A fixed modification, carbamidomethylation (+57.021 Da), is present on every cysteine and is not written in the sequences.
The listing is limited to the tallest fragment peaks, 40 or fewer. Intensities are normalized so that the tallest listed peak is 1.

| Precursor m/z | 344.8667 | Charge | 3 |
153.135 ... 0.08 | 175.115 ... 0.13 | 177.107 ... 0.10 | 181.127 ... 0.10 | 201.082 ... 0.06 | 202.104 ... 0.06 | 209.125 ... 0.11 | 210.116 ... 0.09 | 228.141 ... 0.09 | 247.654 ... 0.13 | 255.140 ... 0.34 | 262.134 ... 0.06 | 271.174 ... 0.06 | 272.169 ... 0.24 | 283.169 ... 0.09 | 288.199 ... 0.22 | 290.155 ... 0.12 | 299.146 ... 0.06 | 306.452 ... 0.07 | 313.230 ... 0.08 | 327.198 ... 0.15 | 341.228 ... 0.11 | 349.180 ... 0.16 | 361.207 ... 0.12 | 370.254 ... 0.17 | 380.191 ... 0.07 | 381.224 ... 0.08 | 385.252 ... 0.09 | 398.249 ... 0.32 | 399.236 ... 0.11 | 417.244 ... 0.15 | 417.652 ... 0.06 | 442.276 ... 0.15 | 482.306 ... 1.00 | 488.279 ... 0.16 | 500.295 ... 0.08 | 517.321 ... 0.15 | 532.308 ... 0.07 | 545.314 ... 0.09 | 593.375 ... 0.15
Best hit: RALGFAEIR - 99%
Modifications: none
Chemical formula: C46H77N15O12
Monoisotopic mass: 1031.5876 Da
Mass error: -9.0 ppm
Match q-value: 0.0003
Protein: Phage particle protein (gp38, A9J7C7)
Protein positions: 142-150
Organism: Pseudomonas phage
Order not shown by the fragments: R1-A2
Peak assignments:
  398.25 b4
  288.20 y2
  370.25 a4
  488.28 y4
  417.24 y3
  517.32 a5
  175.12 y1
  399.24 y3-H2O
  209.13 y3++
  341.23 b3
  228.14 b2
  545.31 b5
  313.23 a3
  381.22 b4-NH3
  271.17 y2-NH3

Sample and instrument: The sample material stems from Pseudomonas phage LUZ19. Proteolytic enzyme: trypsin. The instrument used was impact II.